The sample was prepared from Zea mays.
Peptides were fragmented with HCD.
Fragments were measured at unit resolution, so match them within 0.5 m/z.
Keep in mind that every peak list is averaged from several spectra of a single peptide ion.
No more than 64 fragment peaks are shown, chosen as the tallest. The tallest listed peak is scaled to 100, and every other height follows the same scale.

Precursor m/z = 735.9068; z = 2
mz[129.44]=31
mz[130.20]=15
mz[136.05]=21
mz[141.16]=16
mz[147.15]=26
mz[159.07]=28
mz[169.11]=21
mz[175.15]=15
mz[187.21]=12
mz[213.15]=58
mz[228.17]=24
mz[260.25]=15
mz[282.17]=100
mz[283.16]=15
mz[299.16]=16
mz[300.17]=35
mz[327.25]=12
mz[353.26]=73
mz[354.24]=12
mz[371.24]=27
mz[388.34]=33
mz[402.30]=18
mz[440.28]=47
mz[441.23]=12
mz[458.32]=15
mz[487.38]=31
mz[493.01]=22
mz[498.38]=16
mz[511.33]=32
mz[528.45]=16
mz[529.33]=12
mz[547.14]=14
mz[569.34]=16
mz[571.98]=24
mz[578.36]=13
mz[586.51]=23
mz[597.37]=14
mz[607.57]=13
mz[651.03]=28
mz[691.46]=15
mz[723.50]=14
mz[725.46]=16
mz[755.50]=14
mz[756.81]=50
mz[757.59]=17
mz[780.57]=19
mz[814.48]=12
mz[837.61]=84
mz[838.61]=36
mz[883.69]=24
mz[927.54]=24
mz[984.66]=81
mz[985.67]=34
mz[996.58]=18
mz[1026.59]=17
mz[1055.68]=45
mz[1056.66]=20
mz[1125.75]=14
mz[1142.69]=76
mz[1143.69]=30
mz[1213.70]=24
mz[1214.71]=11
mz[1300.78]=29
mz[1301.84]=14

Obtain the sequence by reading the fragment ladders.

The precursor, m/z 735.9068 with charge state 2+, has neutral mass 1469.799 Da.

Beginning at water plus a proton (19.018), read the y ions from the C-terminus:
y1 147.15: +128.13 = K/Q
y2 260.25: +113.10 = L/I
y ion 388.34: +128.09 = possibly K/Q, or A + G
y ion 487.38: +99.04 = V
y ion 586.51: +99.13 = V
y ion 723.50: +136.99 = H
y ion 780.57: +57.07 = G
y ion 837.61: +57.04 = G
y ion 984.66: +147.05 = F
y ion 1055.68: +71.02 = A
y ion 1142.69: +87.01 = S
y ion 1213.70: +71.01 = A
y ion 1300.78: +87.08 = S
Gap from the last y ion to MH+: 170.03 = possibly A + V, or G + L/I

Putting the steps together: (170.03 Da)SASAFGGHVV(128.09 Da)L(K/Q). This is not a full sequence. L stands for leucine or isoleucine, which have the same mass.

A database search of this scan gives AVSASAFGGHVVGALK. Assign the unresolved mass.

170.03 Da is AV, whose residues add up to 170.106.
128.09 Da is GA, whose residues add up to 128.059.
Calculated mass 1469.799 Da; observed 1469.799 Da.

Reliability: very strong, 99%
Identified fragments: 147.15 is y1 | 260.25 is y2 | 371.24 is y4-NH3 | 388.34 is y4 | 487.38 is y5 | 493.01 is y10 2+ or b11 2+ | 528.45 is y11 2+ | 569.34 is y6-NH3 | 571.98 is y12 2+ | 586.51 is y6 | 607.57 is y13 2+ | 651.03 is y14 2+ | 691.46 is b8 | 723.50 is y7 | 780.57 is y8 | 837.61 is y9 | 838.61 is y9 13C | 984.66 is y10 | 985.67 is y10 13C | 1055.68 is y11 | 1056.66 is y11 13C | 1142.69 is y12 | 1143.69 is y12 13C | 1213.70 is y13 | 1214.71 is y13 13C | 1300.78 is y14 | 1301.84 is y14 13C